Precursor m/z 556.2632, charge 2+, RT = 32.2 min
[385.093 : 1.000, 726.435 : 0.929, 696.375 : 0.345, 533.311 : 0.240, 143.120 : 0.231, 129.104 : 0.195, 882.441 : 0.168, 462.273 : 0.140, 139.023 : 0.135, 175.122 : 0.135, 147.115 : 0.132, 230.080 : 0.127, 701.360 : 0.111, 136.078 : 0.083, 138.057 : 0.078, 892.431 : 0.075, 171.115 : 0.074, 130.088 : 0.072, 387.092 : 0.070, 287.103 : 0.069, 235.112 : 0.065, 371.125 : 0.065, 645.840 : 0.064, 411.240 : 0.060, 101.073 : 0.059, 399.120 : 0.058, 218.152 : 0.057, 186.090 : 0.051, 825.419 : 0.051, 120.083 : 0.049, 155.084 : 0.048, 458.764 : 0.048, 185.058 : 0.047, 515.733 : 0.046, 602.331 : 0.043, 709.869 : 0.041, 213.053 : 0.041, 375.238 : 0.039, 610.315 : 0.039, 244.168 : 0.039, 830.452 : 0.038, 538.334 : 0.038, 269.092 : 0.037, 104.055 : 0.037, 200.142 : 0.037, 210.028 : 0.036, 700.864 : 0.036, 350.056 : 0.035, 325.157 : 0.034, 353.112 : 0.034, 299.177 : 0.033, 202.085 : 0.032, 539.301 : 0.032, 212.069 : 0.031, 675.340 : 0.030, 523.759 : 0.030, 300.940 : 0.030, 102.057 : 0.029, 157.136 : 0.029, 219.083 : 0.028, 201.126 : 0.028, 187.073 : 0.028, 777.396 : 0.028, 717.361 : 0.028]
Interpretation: DNGEYASSLR
Assignment confidence: firm, 99%
Other candidates: none in contention
Molecular formula: C45H70N14O19; Calculated monoisotopic mass: 1110.4942 Da; Error: +15.9 ppm; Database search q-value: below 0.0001
Assignments:
102.06 imm E
136.08 imm Y
175.12 y1
202.09 a2
212.07 b2-H2O
213.05 b2-NH3
230.08 b2
269.09 b3-H2O
287.10 b3
375.24 y3
399.12 b4-NH3
462.27 y4
533.31 y5
696.38 y6
825.42 y7
882.44 y8

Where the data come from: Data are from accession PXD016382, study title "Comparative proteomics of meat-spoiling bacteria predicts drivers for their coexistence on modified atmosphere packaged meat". The protease used was trypsin. Spectra from Q Exactive HF-X, fragmentation method HCD.